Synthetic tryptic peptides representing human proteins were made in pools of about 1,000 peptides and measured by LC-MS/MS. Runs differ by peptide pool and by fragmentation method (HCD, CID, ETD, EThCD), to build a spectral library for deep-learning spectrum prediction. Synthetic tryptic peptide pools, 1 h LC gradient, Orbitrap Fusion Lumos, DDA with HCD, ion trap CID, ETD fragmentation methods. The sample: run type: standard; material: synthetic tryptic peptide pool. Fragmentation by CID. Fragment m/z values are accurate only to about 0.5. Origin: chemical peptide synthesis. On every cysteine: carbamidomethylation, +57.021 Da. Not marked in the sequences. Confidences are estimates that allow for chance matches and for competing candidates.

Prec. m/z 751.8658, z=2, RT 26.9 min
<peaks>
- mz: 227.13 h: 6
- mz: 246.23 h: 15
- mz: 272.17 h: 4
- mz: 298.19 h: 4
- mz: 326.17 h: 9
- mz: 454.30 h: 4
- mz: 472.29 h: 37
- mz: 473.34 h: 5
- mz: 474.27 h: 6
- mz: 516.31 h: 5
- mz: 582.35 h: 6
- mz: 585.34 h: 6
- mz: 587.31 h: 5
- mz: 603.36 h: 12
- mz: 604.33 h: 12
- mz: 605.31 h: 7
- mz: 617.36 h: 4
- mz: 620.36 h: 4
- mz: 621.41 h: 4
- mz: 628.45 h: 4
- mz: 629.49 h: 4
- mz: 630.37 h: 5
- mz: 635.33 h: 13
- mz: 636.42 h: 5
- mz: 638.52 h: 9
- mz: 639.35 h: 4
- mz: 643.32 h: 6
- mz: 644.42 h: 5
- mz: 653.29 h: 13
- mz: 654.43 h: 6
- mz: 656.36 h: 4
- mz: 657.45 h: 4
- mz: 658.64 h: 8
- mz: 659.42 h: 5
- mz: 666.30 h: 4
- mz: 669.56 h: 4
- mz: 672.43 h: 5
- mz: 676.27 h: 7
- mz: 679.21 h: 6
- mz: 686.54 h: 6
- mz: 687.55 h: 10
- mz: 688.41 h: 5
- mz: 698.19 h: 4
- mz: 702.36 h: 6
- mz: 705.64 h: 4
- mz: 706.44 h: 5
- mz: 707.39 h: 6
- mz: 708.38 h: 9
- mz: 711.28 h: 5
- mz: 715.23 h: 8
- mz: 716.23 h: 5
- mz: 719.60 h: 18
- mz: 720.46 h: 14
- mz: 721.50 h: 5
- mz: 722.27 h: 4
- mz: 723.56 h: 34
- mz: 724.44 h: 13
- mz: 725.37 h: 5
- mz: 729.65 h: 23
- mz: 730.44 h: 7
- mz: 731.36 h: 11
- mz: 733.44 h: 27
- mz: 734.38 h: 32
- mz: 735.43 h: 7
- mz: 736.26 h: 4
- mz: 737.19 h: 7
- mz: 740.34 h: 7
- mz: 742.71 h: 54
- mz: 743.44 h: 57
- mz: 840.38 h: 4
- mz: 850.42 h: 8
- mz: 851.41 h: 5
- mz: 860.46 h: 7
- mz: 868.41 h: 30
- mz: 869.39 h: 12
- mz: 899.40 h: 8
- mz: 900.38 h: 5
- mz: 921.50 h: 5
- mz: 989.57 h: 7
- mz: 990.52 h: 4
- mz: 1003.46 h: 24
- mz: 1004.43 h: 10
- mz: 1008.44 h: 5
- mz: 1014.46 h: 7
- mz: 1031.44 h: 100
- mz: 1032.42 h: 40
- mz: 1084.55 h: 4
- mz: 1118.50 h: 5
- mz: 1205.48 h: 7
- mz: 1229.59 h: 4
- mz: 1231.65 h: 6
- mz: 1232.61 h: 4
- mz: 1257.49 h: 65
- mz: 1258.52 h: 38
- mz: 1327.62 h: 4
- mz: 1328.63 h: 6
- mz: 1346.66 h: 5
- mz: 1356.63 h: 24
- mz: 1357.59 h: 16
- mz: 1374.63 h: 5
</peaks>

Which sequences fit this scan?
RDFYASQYPEVK (confident)

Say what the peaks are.
y(2) 246.23, y(4) 472.29, y(7) 850.42, y(8) 921.50, y(9) 1084.55, y(10) 1231.65, y(11) 1346.66, b(2) 272.17, b(4) 582.35, b(5) 653.29, b(6) 740.34, b(7) 868.41, b(8) 1031.44, b(10) 1257.49, b(11) 1356.63, y(4)-H2O 454.30, y(5)-H2O 617.36, b(8)-NH3 1014.46, a(7) 840.38, a(8) 1003.46, a(10) 1229.59, y(5) or b(5)-H2O 635.33, precursor-H2O^2 742.71, y(4) 13C 473.34, b(5) 13C 654.43, b(7) 13C 869.39, b(8) 13C 1032.42, y(10) 13C 1232.61, b(10) 13C 1258.52, b(11) 13C 1357.59

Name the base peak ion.
m/z 1031.44 is labelled b(8), which refers to the first 8 residues (RDFYASQY), charge 1+.

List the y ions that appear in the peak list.
y2, y4, y7, y8, y9, y10 and y11.

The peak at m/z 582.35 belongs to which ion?
m/z 582.35 represents b(4), namely the first 4 residues (RDFY), charge 1+.

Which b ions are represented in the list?
b2, b4, b5, b6, b7, b8, b10 and b11.